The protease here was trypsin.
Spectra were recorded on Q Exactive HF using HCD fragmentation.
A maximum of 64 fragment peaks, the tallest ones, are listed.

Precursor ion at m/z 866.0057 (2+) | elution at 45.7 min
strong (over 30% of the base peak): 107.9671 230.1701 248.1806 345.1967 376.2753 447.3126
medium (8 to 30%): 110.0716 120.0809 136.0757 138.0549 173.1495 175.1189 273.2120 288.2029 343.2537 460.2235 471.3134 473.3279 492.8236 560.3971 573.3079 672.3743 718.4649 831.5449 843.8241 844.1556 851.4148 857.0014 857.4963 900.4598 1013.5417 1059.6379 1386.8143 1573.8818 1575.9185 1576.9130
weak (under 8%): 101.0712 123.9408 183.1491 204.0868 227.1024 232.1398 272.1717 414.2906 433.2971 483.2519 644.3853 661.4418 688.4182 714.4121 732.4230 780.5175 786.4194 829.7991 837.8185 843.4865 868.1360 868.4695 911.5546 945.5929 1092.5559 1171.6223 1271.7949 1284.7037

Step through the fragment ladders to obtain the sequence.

Precursor m/z 866.0057, charge 2+, neutral mass 1729.997 Da.

Reading the y ions from the C-terminus, with water plus a proton (19.018) as the start:
y1 376.2753: +357.2575 = K(+229.16)
y2 447.3126: +71.0373 = A
y3 560.3971: +113.0845 = L/I
y4 661.4418: +101.0447 = T
y5 718.4649: +57.0231 = G
y6 831.5449: +113.0800 = L/I
y7 945.5929: +114.0480 = N
y8 1059.6379: +114.0450 = N
y10 1271.7949: +212.1570 = a gap consistent with L/I + V
y11 1386.8143: +115.0194 = D
Beyond the last y ion, up to the whole peptide (MH+): 344.19 = tentatively D, after taking off the terminal +229.16

b series read N-terminus first; origin at a proton (1.007):
b1 345.1967: +344.1894 = tentatively D, after taking off the terminal +229.16
b2 460.2235: +115.0268 = D
b3 573.3079: +113.0844 = L/I
b4 672.3743: +99.0664 = V
b5 786.4194: +114.0451 = N
b6 900.4598: +114.0404 = N
b7 1013.5417: +113.0819 = L/I
b9 1171.6223: +158.0806 = a gap consistent with A + S, or G + T
b10 1284.7037: +113.0814 = L/I
From the last b ion to the whole peptide (MH+, less water): 428.29 = a gap consistent with A + K(+229.16)

Together the steps give {344.1894}DLVNNLGTLAK[+229.1629], with each open stretch written as its mass. L stands for leucine or isoleucine, which have the same mass.

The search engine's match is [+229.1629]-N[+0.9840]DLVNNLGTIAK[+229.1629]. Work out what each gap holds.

[+229.1629]-N[+0.9840] accounts for the 344.1894 gap (calc. 344.190).
The peptide's calculated mass is 1729.998 Da.

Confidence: secure
Ion assignments: whole tag = 230.1701, b1 = 345.1967, y1 = 376.2753, y2 = 447.3126, b2 = 460.2235, y3 = 560.3971, b3 = 573.3079, a4 = 644.3853, y4 = 661.4418, b4 = 672.3743, y5 = 718.4649, b5 = 786.4194, y6 = 831.5449, precursor-H2O^2 = 857.0014, precursor-NH3^2 = 857.4963, b6 = 900.4598, y7 = 945.5929, b7 = 1013.5417, y8 = 1059.6379, b9 = 1171.6223, y10 = 1271.7949, b10 = 1284.7037, y11 = 1386.8143